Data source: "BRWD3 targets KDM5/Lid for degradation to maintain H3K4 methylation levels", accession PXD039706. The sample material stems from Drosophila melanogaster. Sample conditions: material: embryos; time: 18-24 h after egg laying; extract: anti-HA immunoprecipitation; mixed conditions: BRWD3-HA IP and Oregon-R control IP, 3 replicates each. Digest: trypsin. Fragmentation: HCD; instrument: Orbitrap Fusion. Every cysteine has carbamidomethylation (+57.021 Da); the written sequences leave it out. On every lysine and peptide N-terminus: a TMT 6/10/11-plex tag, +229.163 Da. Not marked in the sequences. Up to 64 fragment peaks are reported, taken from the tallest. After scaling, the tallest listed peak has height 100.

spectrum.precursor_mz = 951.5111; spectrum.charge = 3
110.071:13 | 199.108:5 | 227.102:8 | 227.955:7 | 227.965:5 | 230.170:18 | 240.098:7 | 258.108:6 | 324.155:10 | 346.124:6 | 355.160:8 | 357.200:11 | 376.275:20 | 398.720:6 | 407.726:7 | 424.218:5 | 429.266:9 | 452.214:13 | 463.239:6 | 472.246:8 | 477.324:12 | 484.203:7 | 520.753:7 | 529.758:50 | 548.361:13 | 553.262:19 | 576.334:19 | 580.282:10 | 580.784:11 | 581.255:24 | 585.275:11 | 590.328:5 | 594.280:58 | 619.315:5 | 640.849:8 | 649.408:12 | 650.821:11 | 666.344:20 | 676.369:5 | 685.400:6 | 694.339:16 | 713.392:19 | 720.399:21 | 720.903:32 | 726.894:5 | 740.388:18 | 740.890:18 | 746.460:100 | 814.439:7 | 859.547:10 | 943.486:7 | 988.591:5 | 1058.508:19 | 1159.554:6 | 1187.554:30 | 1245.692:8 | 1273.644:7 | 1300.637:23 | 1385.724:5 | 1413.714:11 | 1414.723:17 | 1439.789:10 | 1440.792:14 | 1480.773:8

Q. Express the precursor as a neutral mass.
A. 2851.511 Da, from (m/z − 1.00728) × 3.

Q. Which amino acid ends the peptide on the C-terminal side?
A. Lysine (K).

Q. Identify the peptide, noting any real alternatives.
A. AQFHTEDELLPPEQELPTATK
Probability: 0.99

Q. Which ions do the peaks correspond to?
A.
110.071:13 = H immonium | 199.108:5 = int PT | 227.102:8 = int PE | 227.955:7 = n/a | 227.965:5 = n/a | 230.170:18 = intact tag | 240.098:7 = int EQ-H2O | 258.108:6 = int EQ | 324.155:10 = int PPE | 346.124:6 = int TED | 355.160:8 = int PEQ | 357.200:11 = b4 2+ | 376.275:20 = y1 | 398.720:6 = b5-H2O 2+ | 407.726:7 = b5 2+ | 424.218:5 = n/a | 429.266:9 = b2 | 452.214:13 = int PPEQ | 463.239:6 = b6-H2O 2+ | 472.246:8 = b6 2+ | 477.324:12 = y2 | 484.203:7 = int PEQE | 520.753:7 = b7-H2O 2+ | 529.758:50 = b7 2+ | 548.361:13 = y3 | 553.262:19 = n/a | 576.334:19 = b3 | 580.282:10 = n/a | 580.784:11 = n/a | 581.255:24 = int PPEQE | 585.275:11 = b8-H2O 2+ | 590.328:5 = n/a | 594.280:58 = b8 2+ | 619.315:5 = n/a | 640.849:8 = n/a | 649.408:12 = y4 | 650.821:11 = b9 2+ | 666.344:20 = n/a | 676.369:5 = n/a | 685.400:6 = a4 | 694.339:16 = int PPEQEL | 713.392:19 = b4 | 720.399:21 = y11 2+ | 720.903:32 = y11 2+ isotope | 726.894:5 = n/a | 740.388:18 = n/a | 740.890:18 = n/a | 746.460:100 = y5 | 814.439:7 = b5 | 859.547:10 = y6 | 943.486:7 = b6 | 988.591:5 = y7 | 1058.508:19 = b7 | 1159.554:6 = a8 | 1187.554:30 = b8 | 1245.692:8 = y9 | 1273.644:7 = n/a | 1300.637:23 = b9 | 1385.724:5 = a10 | 1413.714:11 = b10 | 1414.723:17 = b10 isotope | 1439.789:10 = y11 | 1440.792:14 = y11 isotope | 1480.773:8 = n/a

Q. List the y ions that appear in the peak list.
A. y1, y2, y3, y4, y5, y6, y7, y9 and y11.

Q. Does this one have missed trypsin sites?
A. No.

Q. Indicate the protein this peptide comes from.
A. Smr domain-containing protein (Dmel\CG7139, Q9XZ11), residues 581 to 601 (shared; other genes: 1).